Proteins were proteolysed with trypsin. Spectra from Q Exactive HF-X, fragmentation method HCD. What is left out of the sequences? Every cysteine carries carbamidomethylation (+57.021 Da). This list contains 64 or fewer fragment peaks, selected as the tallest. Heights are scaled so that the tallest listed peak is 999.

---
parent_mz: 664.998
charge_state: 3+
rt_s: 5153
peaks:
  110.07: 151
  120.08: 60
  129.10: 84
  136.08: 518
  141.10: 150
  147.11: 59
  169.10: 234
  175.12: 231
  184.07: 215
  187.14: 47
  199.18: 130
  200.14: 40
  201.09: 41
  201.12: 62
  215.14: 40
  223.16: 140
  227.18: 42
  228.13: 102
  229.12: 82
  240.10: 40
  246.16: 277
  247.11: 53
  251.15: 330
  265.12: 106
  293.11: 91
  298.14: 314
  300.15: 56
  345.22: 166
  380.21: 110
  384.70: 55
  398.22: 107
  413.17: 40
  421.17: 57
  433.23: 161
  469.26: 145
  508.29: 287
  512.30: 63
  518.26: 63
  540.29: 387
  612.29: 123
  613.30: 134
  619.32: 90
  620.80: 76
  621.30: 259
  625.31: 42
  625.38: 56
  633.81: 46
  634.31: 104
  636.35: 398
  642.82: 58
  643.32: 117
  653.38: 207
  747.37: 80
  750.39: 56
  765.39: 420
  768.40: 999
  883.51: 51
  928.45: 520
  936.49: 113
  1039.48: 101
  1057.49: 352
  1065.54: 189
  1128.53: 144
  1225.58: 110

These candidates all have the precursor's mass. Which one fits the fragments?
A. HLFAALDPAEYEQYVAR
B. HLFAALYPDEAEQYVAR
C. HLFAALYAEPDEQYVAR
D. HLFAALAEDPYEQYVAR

A.

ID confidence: 0.99
Assigned peaks: immonium H 110.07 | immonium F 120.08 | immonium Y 136.08 | internal PA-28 141.10 | internal PA 169.10 | y1 175.12 | internal AE 201.09 | internal LD-28 201.12 | a2 223.16 | internal LD 229.12 | y2 246.16 | b2 251.15 | internal EY-28 265.12 | internal EY 293.11 | internal PAE 298.14 | internal ALD 300.15 | y3 345.22 | b3-18 380.21 | b7(2+) 384.70 | b3 398.22 | internal DPAE 413.17 | internal YEQ 421.17 | b8(2+) 433.23 | b4 469.26 | y4 508.29 | a5 512.30 | b5 540.29 | y10(2+) 613.30 | y5-17 619.32 | a6 625.38 | y5 636.35 | b6 653.38 | y6-18 747.37 | b7-18 750.39 | y6 765.39 | b7 768.40 | y7 928.45 | b9 936.49 | y8-18 1039.48 | y8 1057.49 | b10 1065.54 | y9 1128.53 | y10 1225.58